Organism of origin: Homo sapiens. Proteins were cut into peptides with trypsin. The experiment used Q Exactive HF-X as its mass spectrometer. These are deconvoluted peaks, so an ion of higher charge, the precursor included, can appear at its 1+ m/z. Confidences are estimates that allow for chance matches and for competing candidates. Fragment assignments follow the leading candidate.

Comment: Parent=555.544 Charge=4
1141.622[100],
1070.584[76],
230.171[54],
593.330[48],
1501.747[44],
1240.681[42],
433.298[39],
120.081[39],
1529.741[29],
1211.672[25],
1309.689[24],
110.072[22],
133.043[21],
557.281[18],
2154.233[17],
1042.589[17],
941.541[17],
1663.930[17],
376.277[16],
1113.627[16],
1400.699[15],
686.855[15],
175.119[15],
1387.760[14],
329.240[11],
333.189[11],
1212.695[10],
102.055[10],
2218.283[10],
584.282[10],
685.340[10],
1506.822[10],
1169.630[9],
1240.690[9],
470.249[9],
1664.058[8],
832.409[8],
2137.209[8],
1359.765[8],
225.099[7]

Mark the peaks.
  102.06 imm E
  110.07 imm H
  120.08 imm F
  133.04 imm C(cam)
  175.12 y1
  225.10 internal SH
  230.17 whole tag
  333.19 y3
  470.25 y4
  557.28 y5
  584.28 b3
  685.34 y6
  832.41 y7
  941.54 b4
  1042.59 a5
  1070.58 b5
  1113.63 a6
  1141.62 b6
  1212.70 a7
  1240.69 b7
  1359.77 a8
  1387.76 b8

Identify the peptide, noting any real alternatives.
(+229.16)-C(+57.02)GHK(+229.16)EAVFFQSHSAR - secure

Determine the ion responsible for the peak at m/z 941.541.
The m/z 941.541 peak is b4, meaning the first 4 residues (CGHK), charge 1+.

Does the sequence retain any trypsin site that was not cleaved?
1, C-terminal to K4.

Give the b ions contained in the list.
b3, b4, b5, b6, b7 and b8.